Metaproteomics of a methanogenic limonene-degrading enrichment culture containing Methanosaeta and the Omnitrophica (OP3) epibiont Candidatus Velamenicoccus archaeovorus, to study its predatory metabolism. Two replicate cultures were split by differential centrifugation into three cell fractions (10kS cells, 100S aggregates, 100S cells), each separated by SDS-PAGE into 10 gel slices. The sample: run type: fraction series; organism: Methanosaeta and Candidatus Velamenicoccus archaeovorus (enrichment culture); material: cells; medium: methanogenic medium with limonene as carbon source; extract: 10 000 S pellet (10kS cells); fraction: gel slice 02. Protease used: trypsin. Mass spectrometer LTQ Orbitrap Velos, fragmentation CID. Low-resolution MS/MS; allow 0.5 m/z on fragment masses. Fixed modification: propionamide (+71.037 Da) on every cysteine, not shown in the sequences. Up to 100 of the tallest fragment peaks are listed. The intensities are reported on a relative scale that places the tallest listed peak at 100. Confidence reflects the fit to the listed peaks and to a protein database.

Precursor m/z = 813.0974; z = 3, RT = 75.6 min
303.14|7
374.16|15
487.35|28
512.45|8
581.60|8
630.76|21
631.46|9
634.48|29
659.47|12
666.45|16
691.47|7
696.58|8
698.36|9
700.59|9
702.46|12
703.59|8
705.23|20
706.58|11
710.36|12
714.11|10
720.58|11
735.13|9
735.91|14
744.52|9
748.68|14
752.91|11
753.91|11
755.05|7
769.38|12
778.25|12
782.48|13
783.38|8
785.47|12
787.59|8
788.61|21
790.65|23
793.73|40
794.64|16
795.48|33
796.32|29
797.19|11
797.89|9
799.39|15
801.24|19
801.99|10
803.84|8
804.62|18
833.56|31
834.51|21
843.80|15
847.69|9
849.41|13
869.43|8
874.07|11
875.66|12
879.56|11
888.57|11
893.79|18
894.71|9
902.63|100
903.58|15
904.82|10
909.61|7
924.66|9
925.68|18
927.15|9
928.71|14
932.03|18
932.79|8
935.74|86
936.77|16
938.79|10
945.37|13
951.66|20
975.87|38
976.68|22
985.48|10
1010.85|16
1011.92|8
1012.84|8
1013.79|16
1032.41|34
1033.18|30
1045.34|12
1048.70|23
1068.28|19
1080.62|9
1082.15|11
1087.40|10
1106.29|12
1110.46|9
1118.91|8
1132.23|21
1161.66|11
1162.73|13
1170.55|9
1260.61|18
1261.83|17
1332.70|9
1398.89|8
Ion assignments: 303.14 -> y2, 374.16 -> y3, 487.35 -> y4, 634.48 -> y5, 833.56 -> y7, 1106.29 -> y20^2, 1162.73 -> y21^2, 659.47 -> b6, 788.61 -> b7, 1161.66 -> b10, 1260.61 -> b11, 666.45 -> b12^2, 902.63 -> b17^2, 1032.41 -> b19^2, 1068.28 -> b20^2, 1132.23 -> b21^2, 1048.70 -> y19^2 or b9, 834.51 -> y7+i
Top hit: LLDM(+15.99)GLEPYLVASSVQAFIAQR (90%)
Modified residues: oxidation on M4
Calculated monoisotopic mass: 2436.2723 Da
Matched intensity: 27%
Backbone bonds with an ion: 13 of 21
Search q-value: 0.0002
Neutral mass: 2436.270 Da